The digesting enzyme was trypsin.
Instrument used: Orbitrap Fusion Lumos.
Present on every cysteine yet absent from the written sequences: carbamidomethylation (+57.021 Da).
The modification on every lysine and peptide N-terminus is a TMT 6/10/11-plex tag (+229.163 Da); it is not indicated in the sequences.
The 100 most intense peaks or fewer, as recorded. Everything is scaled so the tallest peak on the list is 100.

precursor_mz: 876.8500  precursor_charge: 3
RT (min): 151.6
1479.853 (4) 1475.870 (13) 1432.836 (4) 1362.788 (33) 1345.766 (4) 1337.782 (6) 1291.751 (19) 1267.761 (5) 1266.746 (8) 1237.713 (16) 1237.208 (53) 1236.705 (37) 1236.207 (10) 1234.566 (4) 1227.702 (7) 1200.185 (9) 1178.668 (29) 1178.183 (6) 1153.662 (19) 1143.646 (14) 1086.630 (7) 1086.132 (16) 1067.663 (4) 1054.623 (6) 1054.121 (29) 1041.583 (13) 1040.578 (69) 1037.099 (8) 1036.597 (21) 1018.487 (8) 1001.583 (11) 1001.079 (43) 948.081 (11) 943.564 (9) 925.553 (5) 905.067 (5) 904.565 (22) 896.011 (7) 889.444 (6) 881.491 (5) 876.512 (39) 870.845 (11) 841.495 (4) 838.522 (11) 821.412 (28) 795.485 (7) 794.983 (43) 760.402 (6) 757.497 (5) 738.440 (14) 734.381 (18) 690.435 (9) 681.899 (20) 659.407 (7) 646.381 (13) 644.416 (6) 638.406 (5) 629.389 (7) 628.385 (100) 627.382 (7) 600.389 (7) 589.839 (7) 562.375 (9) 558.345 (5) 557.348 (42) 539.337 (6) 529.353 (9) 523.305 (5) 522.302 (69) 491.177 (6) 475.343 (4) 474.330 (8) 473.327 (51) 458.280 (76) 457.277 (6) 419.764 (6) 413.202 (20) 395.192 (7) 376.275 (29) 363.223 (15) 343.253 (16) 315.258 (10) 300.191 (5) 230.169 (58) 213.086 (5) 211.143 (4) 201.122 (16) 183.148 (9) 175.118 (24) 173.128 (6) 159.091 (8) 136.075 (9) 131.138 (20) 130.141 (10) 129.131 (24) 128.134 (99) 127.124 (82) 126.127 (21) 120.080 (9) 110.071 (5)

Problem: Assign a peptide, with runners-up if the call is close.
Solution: LDVAPISDIIAIKSPDTFVR
ID confidence: 99%

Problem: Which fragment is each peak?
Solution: 175.118 -> y1 +R, 522.302 -> y4 +TFV, 734.381 -> y6 +PD, 821.412 -> y7 +S, 1178.668 -> y8 +K, 589.839 -> y8^2, 1291.751 -> y9 +I, 646.381 -> y9^2, 1362.788 -> y10 +A, 681.899 -> y10^2, 1475.870 -> y11 +I, 738.440 -> y11^2, 794.983 -> y12^2 +I, 896.011 -> y14^2 +SD, 1001.079 -> y16^2 +PI, 1036.597 -> y17^2 +A, 1086.132 -> y18^2 +V, 1143.646 -> y19^2 +D, 343.253 -> b1 +L, 458.280 -> b2 +D, 557.348 -> b3 +V, 628.385 -> b4 +A, 838.522 -> b6 +PI, 925.553 -> b7 +S, 1040.578 -> b8 +D, 1153.662 -> b9 +I, 1266.746 -> b10 +I, 1337.782 -> b11 +A, 904.565 -> b13^2 +IK, 948.081 -> b14^2 +S, 1054.121 -> b16^2 +PD, 1178.183 -> b18^2 +TF, 1227.702 -> b19^2 +V, 1345.766 -> y10-17, 539.337 -> b3-18, 315.258 -> a1, 529.353 -> a3, 600.389 -> a4, 870.845 -> p-18^3, 173.128 -> internal-IS-28, 183.148 -> internal-PI-28, 201.122 -> internal-IS, 211.143 -> internal-PI, 213.086 -> internal-PD, 413.202 -> internal-PISD, 120.080 -> immonium F, 230.169 -> tag ion, 126.127 -> reporter, 127.124 -> reporter, 128.134 -> reporter, 129.131 -> reporter, 130.141 -> reporter, 131.138 -> reporter, 523.305 -> y4+i, 629.389 -> b4+i, 795.485 -> y12^2+i, 905.067 -> b13^2+i, 1001.583 -> y16^2+i, 1037.099 -> y17^2+i, 1041.583 -> b8+i, 1054.623 -> b16^2+i, 1086.630 -> y18^2+i
Likely also present: TTVLLADINDFNTVNEVYK, 3+, precursor 876.48. Ions: 376.275 -> y1, 638.406 -> y3, 644.416 -> b4, 757.497 -> b5, 881.491 -> y5, 943.564 -> b7